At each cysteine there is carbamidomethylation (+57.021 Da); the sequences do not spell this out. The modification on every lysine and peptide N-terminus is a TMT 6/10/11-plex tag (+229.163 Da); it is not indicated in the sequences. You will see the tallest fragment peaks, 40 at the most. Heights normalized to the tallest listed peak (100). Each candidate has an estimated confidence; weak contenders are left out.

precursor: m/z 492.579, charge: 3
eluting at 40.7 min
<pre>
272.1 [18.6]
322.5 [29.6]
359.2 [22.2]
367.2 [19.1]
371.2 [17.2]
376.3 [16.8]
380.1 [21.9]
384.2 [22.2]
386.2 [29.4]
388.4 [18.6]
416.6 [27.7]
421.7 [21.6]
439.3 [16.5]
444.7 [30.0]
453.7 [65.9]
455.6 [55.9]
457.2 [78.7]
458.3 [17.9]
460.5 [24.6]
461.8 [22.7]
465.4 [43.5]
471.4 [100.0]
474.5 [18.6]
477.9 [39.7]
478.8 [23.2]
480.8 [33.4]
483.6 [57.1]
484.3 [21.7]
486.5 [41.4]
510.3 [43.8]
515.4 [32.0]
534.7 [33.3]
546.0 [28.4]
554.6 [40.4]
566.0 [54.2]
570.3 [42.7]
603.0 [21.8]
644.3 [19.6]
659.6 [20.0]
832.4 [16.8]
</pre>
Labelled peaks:
  272.1 y2
  359.2 y6++
  367.2 b1
  380.1 b4++
  386.2 y3
  416.6 y7++
  439.3 y4-H2O
  444.7 b5-H2O++
  453.7 b5++
  457.2 y4
  458.3 y4 iso1
  460.5 y8++
  486.5 p-H2O+++
  510.3 b6++
  546.0 b7++
  570.3 y5
  603.0 b8++
  644.3 b3
  832.4 y7
Matches:
1. HW[+3.9949]SDM[+15.9949]LANPR	85%
Chemical formula: C60[13C]4H99N18[15N]O19S; Monoisotopic mass: 1474.7190 Da; Share of listed intensity explained: 45%; Bond coverage: 8 of 9; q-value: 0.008; Order not shown by the fragments: P9-R10

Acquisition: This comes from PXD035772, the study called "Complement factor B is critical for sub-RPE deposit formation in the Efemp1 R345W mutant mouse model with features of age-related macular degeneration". Origin (species): Mus musculus. Cleavage enzyme: trypsin. Instrument: Orbitrap Fusion Lumos (fragmentation by CID). Fragments were measured at unit resolution, so match them within 0.5 m/z.